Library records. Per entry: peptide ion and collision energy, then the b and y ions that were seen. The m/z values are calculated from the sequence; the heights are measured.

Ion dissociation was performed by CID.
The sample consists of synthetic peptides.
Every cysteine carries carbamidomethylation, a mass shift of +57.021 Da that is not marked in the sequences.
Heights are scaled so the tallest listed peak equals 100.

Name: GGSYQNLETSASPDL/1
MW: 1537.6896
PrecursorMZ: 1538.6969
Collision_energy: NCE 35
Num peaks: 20
493.204 1 b_5+
502.251 1 y_5+
589.283 3 y_6+
607.247 1 b_6+
690.330 5 y_7+
720.331 8 b_7+
819.373 15 y_8+
849.374 12 b_8+
932.457 22 y_9+
950.421 17 b_9+
1037.453 17 b_10+
1046.500 10 y_10+
1108.491 36 b_11+
1174.559 5 y_11+
1195.523 100 b_12+
1292.575 1 b_13+
1337.622 3 y_12+
1407.602 30 b_14+
1424.654 1 y_13+
1481.675 1 y_14+

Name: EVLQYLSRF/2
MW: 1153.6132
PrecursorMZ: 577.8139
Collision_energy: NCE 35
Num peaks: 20
166.086 6 y_1+
229.118 12 b_2+
322.187 25 y_2+
342.202 11 b_3+
343.187 2 y_5++
407.216 14 y_6++
409.219 100 y_3+
463.758 47 y_7++
470.261 15 b_4+
495.274 74 b_8++
513.293 4 y_8++
522.303 74 y_4+
633.324 17 b_5+
685.367 91 y_5+
746.408 24 b_6+
813.425 31 y_6+
833.440 9 b_7+
926.509 21 y_7+
989.541 12 b_8+
1025.578 1 y_8+

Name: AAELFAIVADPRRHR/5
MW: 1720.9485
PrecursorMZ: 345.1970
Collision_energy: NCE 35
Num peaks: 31
143.081 1 b_2+
156.593 1 y_2++
156.765 1 y_3+++
175.119 3 y_1+
241.149 100 y_5+++
272.124 2 b_3+
279.491 1 y_6+++
303.171 1 y_7+++
312.694 1 y_4++
336.193 14 y_8+++
361.220 2 y_5++
373.888 18 y_9+++
385.208 5 b_4+
397.567 20 y_10+++
446.590 1 y_11+++
454.252 1 y_7++
468.279 1 y_3+
470.933 2 b_13+++
484.285 1 y_12+++
503.786 1 y_8++
516.620 1 b_14+++
527.299 1 y_13+++
532.277 7 b_5+
550.978 1 y_14+++
560.328 1 y_9++
595.847 1 y_10++
603.314 8 b_6+
627.846 1 b_12++
716.398 3 b_7+
790.444 1 y_13++
815.466 1 b_8+

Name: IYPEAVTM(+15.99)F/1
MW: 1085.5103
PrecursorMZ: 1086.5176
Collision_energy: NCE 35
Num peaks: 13
313.122 1 y_2+
374.207 1 b_3+
414.169 5 y_3+
503.250 1 b_4+
513.238 3 y_4+
574.287 3 b_5+
584.275 5 y_5+
673.356 26 b_6+
713.317 1 y_6+
774.403 9 b_7+
810.370 100 y_7+
921.439 26 b_8+
973.434 2 y_8+